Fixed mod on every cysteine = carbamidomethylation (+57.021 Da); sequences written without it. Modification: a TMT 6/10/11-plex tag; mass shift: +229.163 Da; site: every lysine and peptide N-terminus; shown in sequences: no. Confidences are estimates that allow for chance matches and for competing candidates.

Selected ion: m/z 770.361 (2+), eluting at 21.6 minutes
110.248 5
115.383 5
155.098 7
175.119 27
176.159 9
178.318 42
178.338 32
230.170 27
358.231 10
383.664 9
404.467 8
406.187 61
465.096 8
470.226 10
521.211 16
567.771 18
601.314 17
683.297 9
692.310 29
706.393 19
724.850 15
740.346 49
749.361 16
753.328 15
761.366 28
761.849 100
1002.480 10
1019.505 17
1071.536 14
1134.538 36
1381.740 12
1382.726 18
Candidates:
1. QNEFRDDACR (98%)
Modified residues: only the fixed ones
Elemental formula: C59[13C]4H99N20[15N]O22S
Theoretical neutral mass: 1538.7099 Da
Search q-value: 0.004
Neutral mass: 1538.707 Da
Labelled peaks:
- y1, 175.119
- y3, 406.187
- y4, 521.211
- b1, 358.231
- b3, 601.314
- b6, 1019.505
- b7, 1134.538
- b7++, 567.771
- b9++, 683.297
- b6-NH3, 1002.480
- precursor-H2O++, 761.366
- precursor-NH3++, 761.849
- whole tag, 230.170

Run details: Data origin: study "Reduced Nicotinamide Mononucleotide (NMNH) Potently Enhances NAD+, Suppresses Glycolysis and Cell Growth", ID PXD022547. Taxon: Homo sapiens. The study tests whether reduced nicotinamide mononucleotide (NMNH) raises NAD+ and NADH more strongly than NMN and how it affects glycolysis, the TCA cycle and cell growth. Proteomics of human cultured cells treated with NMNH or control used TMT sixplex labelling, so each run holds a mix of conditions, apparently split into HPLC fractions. Sample conditions: material: cultured cells. Proteins were digested with trypsin. Fragmentation: HCD; instrument: Orbitrap Fusion Lumos.